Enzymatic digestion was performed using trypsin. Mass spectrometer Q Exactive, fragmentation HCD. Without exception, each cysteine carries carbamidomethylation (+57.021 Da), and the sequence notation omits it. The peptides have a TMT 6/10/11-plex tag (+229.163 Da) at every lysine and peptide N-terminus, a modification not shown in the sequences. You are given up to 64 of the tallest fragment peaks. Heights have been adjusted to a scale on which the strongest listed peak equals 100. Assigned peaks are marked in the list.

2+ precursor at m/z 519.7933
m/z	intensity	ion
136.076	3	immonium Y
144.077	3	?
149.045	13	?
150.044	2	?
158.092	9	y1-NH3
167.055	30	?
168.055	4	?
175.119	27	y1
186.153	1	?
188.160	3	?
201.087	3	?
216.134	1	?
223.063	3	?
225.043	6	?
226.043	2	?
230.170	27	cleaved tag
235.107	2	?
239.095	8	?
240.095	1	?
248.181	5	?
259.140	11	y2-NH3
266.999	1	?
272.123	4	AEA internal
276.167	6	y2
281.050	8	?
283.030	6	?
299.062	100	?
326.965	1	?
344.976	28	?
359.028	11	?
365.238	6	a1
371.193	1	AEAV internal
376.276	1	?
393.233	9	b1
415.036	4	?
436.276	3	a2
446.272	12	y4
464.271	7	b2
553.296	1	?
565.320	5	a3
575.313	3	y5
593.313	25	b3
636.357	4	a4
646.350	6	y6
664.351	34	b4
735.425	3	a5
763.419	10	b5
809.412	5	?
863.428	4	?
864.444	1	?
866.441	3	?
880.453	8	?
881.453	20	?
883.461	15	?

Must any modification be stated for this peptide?
The answer is no.

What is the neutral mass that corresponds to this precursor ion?
Evaluating 2 × (m/z − 1.00728) gives 1037.572 Da.

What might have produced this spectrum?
{"YAEAVTR": 0.99}

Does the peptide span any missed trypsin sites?
No site was missed.